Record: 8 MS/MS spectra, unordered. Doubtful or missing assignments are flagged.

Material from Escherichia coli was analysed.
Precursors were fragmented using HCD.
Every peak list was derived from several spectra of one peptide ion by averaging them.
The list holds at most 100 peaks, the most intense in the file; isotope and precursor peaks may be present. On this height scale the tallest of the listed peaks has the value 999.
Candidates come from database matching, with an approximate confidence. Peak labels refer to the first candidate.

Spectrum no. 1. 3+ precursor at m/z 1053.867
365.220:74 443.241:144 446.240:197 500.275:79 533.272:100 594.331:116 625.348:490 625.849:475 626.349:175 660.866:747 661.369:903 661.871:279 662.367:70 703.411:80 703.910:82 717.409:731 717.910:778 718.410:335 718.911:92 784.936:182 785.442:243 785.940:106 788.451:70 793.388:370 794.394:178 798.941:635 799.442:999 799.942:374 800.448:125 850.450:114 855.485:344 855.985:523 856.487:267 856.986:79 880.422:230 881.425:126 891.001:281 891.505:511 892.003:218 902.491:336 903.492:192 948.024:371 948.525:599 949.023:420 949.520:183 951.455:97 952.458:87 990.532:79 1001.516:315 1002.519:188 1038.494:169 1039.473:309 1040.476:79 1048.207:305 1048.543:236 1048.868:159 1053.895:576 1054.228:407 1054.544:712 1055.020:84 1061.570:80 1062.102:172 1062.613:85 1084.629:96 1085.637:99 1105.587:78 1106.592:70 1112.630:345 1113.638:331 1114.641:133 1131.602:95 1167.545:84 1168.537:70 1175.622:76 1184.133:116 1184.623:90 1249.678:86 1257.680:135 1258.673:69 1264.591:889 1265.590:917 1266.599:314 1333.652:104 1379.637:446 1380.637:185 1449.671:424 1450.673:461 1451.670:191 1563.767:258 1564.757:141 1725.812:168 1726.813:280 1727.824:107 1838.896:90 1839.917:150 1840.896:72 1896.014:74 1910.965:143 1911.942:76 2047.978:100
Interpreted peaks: [(799.442, "b15^2+ M+1"), (1265.590, "y12 M+1"), (661.369, "b13^2+ M+1"), (1264.591, "y12"), (717.910, "b14^2+ M+1"), (660.866, "b13^2+"), (717.409, "b14^2+"), (798.941, "b15^2+"), (948.525, "b18^2+"), (855.985, "b16^2+ M+1"), (891.505, "b17^2+ M+1"), (625.348, "b12^2+"), (625.849, "b12^2+ M+1"), (1450.673, "y14"), (1379.637, "y13"), (949.023, "b18^2+ M+1"), (799.942, "b15^2+ M+2"), (793.388, "y7"), (1112.630, "b11"), (855.485, "b16^2+"), (902.491, "b9"), (718.410, "b14^2+ M+2"), (1113.638, "b11 M+1"), (1266.599, "y12 M+2"), (1048.207, "precursor-NH3^3+"), (891.001, "b17^2+"), (1726.813, "y16"), (661.871, "b13^2+ M+2"), (856.487, "b16^2+ M+2"), (1563.767, "y15"), (1048.543, "precursor-NH3^3+ M+1"), (880.422, "y8"), (892.003, "b17^2+ M+2"), (446.240, "y4"), (903.492, "b9 M+1"), (1451.670, "y14 M+1"), (1380.637, "y13 M+1"), (949.520, "b18^2+ M+2"), (794.394, "y7 M+1"), (626.349, "b12^2+ M+2"), (1038.494, "y10"), (1048.868, "precursor-NH3^3+ M+2"), (1839.917, "y17"), (443.241, "b9-NH3^2+"), (1910.965, "y18"), (1564.757, "y15 M+1"), (1114.641, "b11 M+2"), (881.425, "y8 M+1"), (800.448, "b15^2+ M+3"), (1184.133, "b23^2+"), (1727.824, "y16 M+1"), (2047.978, "y19"), (533.272, "y5"), (1085.637, "a11 M+1"), (951.455, "y9"), (1084.629, "a11"), (1131.602, "b22-H2O^2+"), (718.911, "b14^2+ M+3"), (1184.623, "b23^2+ M+1"), (952.458, "y9 M+1"), (1249.678, "b12"), (1167.545, "y11"), (1061.570, "b20^2+"), (500.275, "b10^2+"), (856.986, "b16^2+ M+3"), (1911.942, "y18 M+1"), (1175.622, "b23-NH3^2+"), (1896.014, "b18"), (1840.896, "y17 M+1"), (788.451, "b8"), (1168.537, "y11 M+1"), (662.367, "b13^2+ M+3")]
Putative peptide: RGGSFIGLNPIHALYLAN(deam)PESASPYSPSSR
Assignment confidence: very strong, 99%
Modifications: deamidation on N18 | Molecular formula: C141H215N39O44 | Backbone bonds with an ion: 18 of 29

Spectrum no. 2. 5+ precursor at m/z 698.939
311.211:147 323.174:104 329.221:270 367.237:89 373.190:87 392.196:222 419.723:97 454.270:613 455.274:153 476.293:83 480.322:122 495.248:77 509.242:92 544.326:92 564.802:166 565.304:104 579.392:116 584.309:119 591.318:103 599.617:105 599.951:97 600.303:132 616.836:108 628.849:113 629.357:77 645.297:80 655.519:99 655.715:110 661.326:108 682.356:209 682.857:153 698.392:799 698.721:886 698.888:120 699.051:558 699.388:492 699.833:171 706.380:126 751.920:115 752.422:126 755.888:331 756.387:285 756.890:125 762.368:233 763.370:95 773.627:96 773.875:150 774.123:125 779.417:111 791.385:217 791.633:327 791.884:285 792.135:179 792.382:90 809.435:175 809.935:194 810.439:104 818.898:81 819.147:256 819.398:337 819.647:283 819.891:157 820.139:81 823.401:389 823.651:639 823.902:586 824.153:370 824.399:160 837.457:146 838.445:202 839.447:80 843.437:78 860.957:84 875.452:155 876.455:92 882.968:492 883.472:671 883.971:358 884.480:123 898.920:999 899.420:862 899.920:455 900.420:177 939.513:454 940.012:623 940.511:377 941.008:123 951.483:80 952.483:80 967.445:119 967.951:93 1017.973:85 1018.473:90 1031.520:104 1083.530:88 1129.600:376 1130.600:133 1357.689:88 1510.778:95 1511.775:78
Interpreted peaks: [(898.920, "y14^2+"), (899.420, "y14^2+ M+1"), (899.920, "y14^2+ M+2"), (900.420, "y14^2+ M+3"), (967.445, "y15^2+"), (779.417, "b14^2+"), (599.617, "y14^3+"), (599.951, "y14^3+ M+1"), (967.951, "y15^2+ M+1"), (1018.473, "y16^2+ M+1"), (1083.530, "b10-H2O"), (1017.973, "y16^2+"), (645.297, "y15^3+")]
Putative peptide: SIQAAMLRDDEILTHPVFNRYHSETEMMR
Assignment confidence: weak, 60%

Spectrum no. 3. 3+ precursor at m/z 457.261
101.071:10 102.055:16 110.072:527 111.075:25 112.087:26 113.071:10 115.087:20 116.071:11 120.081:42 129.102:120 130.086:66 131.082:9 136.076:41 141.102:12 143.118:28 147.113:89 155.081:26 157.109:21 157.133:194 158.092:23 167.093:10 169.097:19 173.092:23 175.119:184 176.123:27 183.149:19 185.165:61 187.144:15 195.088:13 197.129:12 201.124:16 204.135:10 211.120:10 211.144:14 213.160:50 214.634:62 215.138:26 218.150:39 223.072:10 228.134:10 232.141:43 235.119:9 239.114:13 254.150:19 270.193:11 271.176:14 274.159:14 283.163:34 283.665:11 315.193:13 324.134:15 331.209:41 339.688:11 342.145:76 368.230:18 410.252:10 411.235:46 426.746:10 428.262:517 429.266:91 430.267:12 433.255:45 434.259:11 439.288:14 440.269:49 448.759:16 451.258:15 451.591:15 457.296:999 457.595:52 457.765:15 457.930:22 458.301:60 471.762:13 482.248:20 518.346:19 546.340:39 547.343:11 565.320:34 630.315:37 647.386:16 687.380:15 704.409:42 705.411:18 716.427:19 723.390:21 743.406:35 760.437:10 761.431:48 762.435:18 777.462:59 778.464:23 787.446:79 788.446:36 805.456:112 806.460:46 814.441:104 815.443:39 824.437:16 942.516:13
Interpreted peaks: [(110.072, "Imm-H"), (428.262, "y4"), (175.119, "y1"), (805.456, "b7"), (429.266, "y4 M+1"), (787.446, "b7-H2O"), (214.634, "y4^2+"), (777.462, "a7"), (411.235, "y4-NH3"), (806.460, "b7 M+1"), (433.255, "b3"), (704.409, "b6"), (136.076, "Imm-Y"), (331.209, "y3"), (546.340, "b4"), (788.446, "b7-H2O M+1"), (283.163, "y5^2+"), (565.320, "y5"), (176.123, "y1 M+1"), (215.138, "internal IT"), (155.081, "internal PG"), (112.087, "Imm-R-NH3"), (111.075, "Imm-H M+1"), (778.464, "a7 M+1"), (158.092, "y1-NH3"), (723.390, "y7"), (157.109, "y1-H2O"), (254.150, "internal PGV"), (518.346, "a4"), (705.411, "b6 M+1"), (647.386, "b5"), (824.437, "y8"), (687.380, "b6-NH3"), (451.591, "precursor-NH3^3+"), (187.144, "internal IT-CO"), (451.258, "precursor-H2O^3+"), (239.114, "internal TH"), (471.762, "b8^2+"), (315.193, "b5-H2O^2+"), (942.516, "b8"), (197.129, "internal IT-H2O"), (430.267, "y4 M+2"), (547.343, "b4 M+1"), (283.665, "y5^2+ M+1"), (434.259, "b3 M+1"), (270.193, "b2"), (211.120, "internal TH-CO"), (410.252, "y4-H2O"), (235.119, "internal HP")]
Putative peptide: RIYITGTHPGVR
Assignment confidence: very strong, 99%
Modifications: none | Molecular formula: C61H100N20O16 | Backbone bonds with an ion: 9 of 11

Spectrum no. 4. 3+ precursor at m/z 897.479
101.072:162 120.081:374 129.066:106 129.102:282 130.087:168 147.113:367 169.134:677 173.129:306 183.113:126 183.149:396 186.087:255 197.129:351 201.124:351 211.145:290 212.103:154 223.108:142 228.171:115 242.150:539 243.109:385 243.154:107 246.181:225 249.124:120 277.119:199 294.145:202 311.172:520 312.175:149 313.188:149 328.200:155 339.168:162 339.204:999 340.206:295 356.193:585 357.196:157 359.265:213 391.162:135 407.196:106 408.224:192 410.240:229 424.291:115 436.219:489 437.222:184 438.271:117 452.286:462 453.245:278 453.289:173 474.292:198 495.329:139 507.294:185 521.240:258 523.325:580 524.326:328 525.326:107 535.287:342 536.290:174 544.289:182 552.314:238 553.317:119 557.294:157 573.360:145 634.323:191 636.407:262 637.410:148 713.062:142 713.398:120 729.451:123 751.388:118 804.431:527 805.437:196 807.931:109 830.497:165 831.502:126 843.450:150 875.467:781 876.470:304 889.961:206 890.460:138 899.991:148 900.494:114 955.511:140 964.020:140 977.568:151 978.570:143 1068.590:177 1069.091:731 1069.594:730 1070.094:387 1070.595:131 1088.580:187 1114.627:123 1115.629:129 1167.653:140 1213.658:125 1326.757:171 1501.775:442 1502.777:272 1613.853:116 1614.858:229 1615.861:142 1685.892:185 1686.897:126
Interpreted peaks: [(875.467, "y8"), (242.150, "internal AGL"), (804.431, "y7"), (120.081, "Imm-F"), (147.113, "y1"), (201.124, "b2"), (173.129, "a2"), (876.470, "y8 M+1"), (129.102, "y1-H2O"), (521.240, "y4"), (410.240, "b4-H2O"), (805.437, "y7 M+1"), (408.224, "internal FIF"), (634.323, "y5"), (1088.580, "y10"), (453.289, "internal IKPN"), (130.087, "y1-NH3"), (557.294, "b5"), (391.162, "internal FEN"), (183.113, "b2-H2O"), (1213.658, "b11"), (243.154, "internal AGL M+1"), (407.196, "y3")]
Putative peptide: SLLNEIKPNGFIFENVAGLLNMEK
Assignment confidence: very strong, 99%
Modifications: none | Molecular formula: C122H196N30O36S | Backbone bonds with an ion: 10 of 23

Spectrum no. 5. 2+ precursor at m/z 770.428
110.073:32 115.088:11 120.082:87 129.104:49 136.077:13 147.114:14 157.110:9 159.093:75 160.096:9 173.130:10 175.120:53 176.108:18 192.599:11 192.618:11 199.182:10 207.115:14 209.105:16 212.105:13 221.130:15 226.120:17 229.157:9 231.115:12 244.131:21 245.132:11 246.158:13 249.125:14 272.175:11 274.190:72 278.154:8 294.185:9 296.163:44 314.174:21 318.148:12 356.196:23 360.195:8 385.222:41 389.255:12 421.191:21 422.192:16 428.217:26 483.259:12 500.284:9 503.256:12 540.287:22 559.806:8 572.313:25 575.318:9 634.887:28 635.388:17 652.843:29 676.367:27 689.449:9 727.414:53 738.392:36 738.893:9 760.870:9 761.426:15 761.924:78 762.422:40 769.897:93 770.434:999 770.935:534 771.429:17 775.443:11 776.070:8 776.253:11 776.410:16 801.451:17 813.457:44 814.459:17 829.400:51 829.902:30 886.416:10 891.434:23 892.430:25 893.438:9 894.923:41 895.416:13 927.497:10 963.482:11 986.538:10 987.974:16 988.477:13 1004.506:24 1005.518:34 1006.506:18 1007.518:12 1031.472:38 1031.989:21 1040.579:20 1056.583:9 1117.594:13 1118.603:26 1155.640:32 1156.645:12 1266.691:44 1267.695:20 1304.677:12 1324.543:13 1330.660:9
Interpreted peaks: [(770.434, "precursor^2+"), (770.935, "precursor^2+ M+1"), (761.924, "precursor-NH3^2+"), (274.190, "y2"), (727.414, "y6"), (175.120, "y1"), (813.457, "b7"), (1266.691, "b11"), (385.222, "b3"), (762.422, "precursor-NH3^2+ M+1"), (1155.640, "y10"), (1040.579, "b9"), (1267.695, "b11 M+1"), (771.429, "precursor^2+ M+2"), (814.459, "b7 M+1"), (761.426, "precursor-H2O^2+"), (483.259, "y4-NH3"), (1156.645, "y10 M+1"), (927.497, "b8"), (1056.583, "y9"), (157.110, "y1-H2O"), (500.284, "y4")]
Putative peptide: RIDVLTDNLPEVR
Assignment confidence: very strong, 99%
Modifications: none | Molecular formula: C66H114N20O22 | Backbone bonds with an ion: 7 of 12

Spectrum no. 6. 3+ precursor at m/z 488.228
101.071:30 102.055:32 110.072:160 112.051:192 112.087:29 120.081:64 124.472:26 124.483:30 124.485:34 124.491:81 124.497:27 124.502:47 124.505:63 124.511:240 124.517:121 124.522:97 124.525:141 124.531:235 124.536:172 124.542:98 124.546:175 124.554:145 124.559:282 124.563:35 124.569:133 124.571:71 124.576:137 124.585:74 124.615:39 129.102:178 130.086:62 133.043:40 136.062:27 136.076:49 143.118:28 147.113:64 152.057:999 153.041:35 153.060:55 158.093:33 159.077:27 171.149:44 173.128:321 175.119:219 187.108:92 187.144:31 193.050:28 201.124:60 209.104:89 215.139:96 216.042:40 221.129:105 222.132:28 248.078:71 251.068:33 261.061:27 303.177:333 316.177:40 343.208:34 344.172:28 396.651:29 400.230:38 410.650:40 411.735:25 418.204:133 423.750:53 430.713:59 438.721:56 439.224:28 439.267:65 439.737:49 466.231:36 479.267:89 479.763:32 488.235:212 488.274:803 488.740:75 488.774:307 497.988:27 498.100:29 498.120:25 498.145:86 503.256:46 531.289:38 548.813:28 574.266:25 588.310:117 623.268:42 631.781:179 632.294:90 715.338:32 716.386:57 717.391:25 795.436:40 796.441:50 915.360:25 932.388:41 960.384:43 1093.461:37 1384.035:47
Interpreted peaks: [(303.177, "y2"), (173.128, "a2"), (175.119, "y1"), (488.235, "precursor^3+"), (631.781, "y10^2+"), (418.204, "y3"), (588.310, "y5"), (201.124, "b2"), (623.268, "y10-NH3^2+"), (932.388, "b8"), (133.043, "Imm-C(cam)"), (531.289, "y4"), (158.093, "y1-NH3"), (715.338, "b6"), (102.055, "Imm-E"), (101.071, "Imm-Q"), (112.087, "Imm-R-NH3"), (574.266, "y9^2+"), (915.360, "b8-NH3")]
Putative peptide: SLDRENC(cam)GIDQR
Assignment confidence: very strong, 99%
Modifications: carbamidomethylation on C7 | Molecular formula: C56H95N21O23S | Backbone bonds with an ion: 8 of 11

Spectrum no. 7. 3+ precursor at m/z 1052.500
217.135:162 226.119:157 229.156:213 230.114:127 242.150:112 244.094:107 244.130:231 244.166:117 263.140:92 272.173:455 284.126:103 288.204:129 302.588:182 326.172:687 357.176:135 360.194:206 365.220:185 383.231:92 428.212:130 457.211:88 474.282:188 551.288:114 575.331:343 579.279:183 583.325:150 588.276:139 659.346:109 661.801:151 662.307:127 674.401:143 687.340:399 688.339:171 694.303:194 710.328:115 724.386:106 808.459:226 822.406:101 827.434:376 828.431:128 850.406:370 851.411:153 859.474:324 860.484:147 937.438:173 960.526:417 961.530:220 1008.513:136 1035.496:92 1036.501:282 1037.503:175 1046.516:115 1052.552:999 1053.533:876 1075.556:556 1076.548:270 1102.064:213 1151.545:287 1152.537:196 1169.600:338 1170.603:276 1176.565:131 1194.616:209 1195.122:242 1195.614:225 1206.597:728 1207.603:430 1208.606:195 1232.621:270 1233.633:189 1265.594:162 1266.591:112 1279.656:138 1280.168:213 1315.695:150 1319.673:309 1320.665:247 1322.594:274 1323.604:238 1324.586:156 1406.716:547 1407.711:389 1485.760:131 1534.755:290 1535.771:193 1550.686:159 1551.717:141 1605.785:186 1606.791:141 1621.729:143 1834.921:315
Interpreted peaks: [(1206.597, "y10"), (1075.556, "y9"), (1406.716, "y12"), (1207.603, "y10 M+1"), (960.526, "y8"), (687.340, "b5"), (1407.711, "y12 M+1"), (850.406, "b6"), (575.331, "y4"), (859.474, "y7"), (1319.673, "y11"), (1534.755, "y13"), (1151.545, "b9"), (1036.501, "b8"), (1322.594, "b11"), (1076.548, "y9 M+1"), (1320.665, "y11 M+1"), (1323.604, "b11 M+1"), (961.530, "y8 M+1"), (1152.537, "b9 M+1"), (1208.606, "y10 M+2"), (1535.771, "y13 M+1"), (474.282, "y3"), (1605.785, "y14"), (1037.503, "b8 M+1"), (937.438, "b7"), (688.339, "b5 M+1"), (1265.594, "b10"), (1550.686, "b13"), (1324.586, "b11 M+2"), (851.411, "b6 M+1"), (661.801, "b11^2+"), (860.484, "y7 M+1"), (1621.729, "b14"), (674.401, "y5"), (1606.791, "y14 M+1"), (588.276, "b4"), (1008.513, "a8"), (288.204, "y2"), (662.307, "b11^2+ M+1"), (710.328, "b12^2+"), (1266.591, "b10 M+1"), (659.346, "a5"), (822.406, "a6"), (263.140, "internal VY")]
Putative peptide: RNMWVYSVDNGPMAQSLMDTGQVTWLR
Assignment confidence: very strong, 99%
Modifications: none | Molecular formula: C137H211N39O41S3 | Backbone bonds with an ion: 21 of 26

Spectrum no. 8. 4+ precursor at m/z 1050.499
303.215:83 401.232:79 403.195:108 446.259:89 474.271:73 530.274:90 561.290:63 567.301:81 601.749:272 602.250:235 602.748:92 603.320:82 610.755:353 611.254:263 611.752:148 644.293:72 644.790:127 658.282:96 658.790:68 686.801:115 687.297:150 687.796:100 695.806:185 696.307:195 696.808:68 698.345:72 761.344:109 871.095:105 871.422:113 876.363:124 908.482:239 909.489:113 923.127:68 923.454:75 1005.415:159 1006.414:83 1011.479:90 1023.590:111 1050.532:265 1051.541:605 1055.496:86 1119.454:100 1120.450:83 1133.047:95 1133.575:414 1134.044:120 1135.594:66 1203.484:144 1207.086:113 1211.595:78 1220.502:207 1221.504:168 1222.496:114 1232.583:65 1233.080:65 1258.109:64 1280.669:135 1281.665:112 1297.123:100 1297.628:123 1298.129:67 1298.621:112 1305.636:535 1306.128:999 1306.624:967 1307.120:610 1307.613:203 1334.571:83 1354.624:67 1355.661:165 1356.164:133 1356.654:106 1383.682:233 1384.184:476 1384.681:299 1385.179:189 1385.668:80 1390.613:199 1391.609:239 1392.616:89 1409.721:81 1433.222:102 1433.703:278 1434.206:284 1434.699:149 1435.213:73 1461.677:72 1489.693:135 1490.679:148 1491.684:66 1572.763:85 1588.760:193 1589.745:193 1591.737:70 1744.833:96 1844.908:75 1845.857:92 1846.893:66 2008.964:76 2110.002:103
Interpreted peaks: [(1306.128, "y23^2+"), (1306.624, "y23^2+ M+1"), (1307.120, "y23^2+ M+2"), (1305.636, "b24-NH3^2+"), (1133.575, "y10"), (610.755, "b10^2+"), (1434.206, "y26^2+ M+1"), (1433.703, "y26^2+"), (601.749, "b10-H2O^2+"), (611.254, "b10^2+ M+1"), (908.482, "y8"), (1391.609, "b12 M+1"), (602.250, "b10-H2O^2+ M+1"), (1220.502, "b10"), (1307.613, "y23^2+ M+3"), (1390.613, "b12"), (696.307, "b12^2+ M+1"), (1588.760, "b14"), (1589.745, "b14 M+1"), (695.806, "b12^2+"), (1221.504, "b10 M+1"), (1355.661, "y24^2+"), (1005.415, "b8"), (687.297, "b12-NH3^2+"), (1434.699, "y26^2+ M+2"), (1490.679, "b13 M+1"), (611.752, "b10^2+ M+2"), (1203.484, "b10-NH3"), (1280.669, "y11"), (1489.693, "b13"), (1356.164, "y24^2+ M+1"), (876.363, "b7"), (1297.628, "y23-H2O^2+ M+1"), (686.801, "b12-H2O^2+"), (1222.496, "b10 M+2"), (871.422, "y23^3+ M+1"), (909.489, "y8 M+1"), (1207.086, "y21^2+"), (1281.665, "y11 M+1"), (1298.621, "y23-H2O^2+ M+3"), (761.344, "b6"), (403.195, "internal PTFG"), (1356.654, "y24^2+ M+2"), (871.095, "y23^3+"), (2110.002, "y18"), (1297.123, "y23-H2O^2+"), (687.796, "b12-NH3^2+ M+1"), (1119.454, "b9"), (1744.833, "y15"), (658.282, "b11-H2O^2+"), (1845.857, "y16"), (602.748, "b10-H2O^2+ M+2"), (1011.479, "y36^4+"), (530.274, "b4"), (1392.616, "b12 M+2"), (446.259, "y4"), (1055.496, "y18^2+"), (1572.763, "y13"), (1006.414, "b8 M+1"), (1120.450, "b9 M+1"), (603.320, "internal PTFGVT"), (567.301, "y10^2+"), (1409.721, "y12"), (401.232, "b3"), (2008.964, "y17"), (1435.213, "y26^2+ M+3"), (1461.677, "a13"), (698.345, "y6"), (696.808, "b12^2+ M+2"), (658.790, "b11-H2O^2+ M+1"), (1298.129, "y23-H2O^2+ M+2"), (1491.684, "b13 M+2"), (561.290, "y5")]
Putative peptide: RMIEAC(cam)DENTIGVVPTFGVTYTGN(deam)YEFPQPLHDALDK
Assignment confidence: very strong, 99%
Modifications: carbamidomethylation on C6 and deamidation on N24 | Molecular formula: C186H280N46O61S2 | Backbone bonds with an ion: 25 of 36